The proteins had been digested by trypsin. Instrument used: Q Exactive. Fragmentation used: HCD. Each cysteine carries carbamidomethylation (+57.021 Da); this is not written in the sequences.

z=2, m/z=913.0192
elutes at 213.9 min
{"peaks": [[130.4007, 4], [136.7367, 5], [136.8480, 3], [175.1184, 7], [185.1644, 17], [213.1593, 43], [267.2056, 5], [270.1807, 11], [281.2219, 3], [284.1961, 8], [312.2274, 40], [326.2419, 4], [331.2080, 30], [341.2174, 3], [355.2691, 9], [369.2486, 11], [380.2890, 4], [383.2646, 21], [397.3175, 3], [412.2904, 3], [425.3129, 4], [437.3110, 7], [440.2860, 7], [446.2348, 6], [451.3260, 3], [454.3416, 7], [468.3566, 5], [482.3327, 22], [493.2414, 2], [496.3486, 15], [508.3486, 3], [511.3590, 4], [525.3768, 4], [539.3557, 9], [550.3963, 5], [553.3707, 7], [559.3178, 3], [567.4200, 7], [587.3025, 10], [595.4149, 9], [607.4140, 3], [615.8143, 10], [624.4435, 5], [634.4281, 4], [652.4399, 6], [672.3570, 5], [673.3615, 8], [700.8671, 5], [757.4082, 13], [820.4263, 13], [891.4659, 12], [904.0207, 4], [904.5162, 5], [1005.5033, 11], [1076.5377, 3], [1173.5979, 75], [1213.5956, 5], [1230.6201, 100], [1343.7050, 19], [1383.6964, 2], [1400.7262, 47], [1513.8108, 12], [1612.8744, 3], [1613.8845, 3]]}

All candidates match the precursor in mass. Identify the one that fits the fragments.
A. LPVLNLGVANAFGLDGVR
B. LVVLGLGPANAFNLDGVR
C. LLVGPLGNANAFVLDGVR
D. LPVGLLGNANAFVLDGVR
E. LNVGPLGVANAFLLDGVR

B, i.e. LVVLGLGPANAFNLDGVR.

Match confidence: confident, 99%
Annotation: y12 = 1230.6201 | y11 = 1173.5979 | y14 = 1400.7262 | b2 = 213.1593 | b3 = 312.2274 | y3 = 331.2080 | b5 = 482.3327 | int VLGL = 383.2646 | y13 = 1343.7050 | a2 = 185.1644 | y7 = 820.4263 | y15++ = 757.4082 | y8 = 891.4659 | y15 = 1513.8108 | int VVLG = 369.2486 | y9 = 1005.5033 | int VLG = 270.1807 | y11++ = 587.3025 | y12++ = 615.8143 | b6 = 595.4149 | y6 = 673.3615 | int LGL = 284.1961 | y1 = 175.1184 | a6 = 567.4200 | b7 = 652.4399 | y4 = 446.2348 | y14++ = 700.8671 | precursor-H2O++ isotope = 904.5162 | y12-NH3 = 1213.5956 | a7 = 624.4435 | y13++ = 672.3570 | precursor-H2O++ = 904.0207 | b4 = 425.3129 | b7-H2O = 634.4281 | int LGLG = 341.2174 | y5 = 559.3178 | y16 isotope = 1613.8845 | a4 = 397.3175 | y10 = 1076.5377 | y16 = 1612.8744 | y14-NH3 = 1383.6964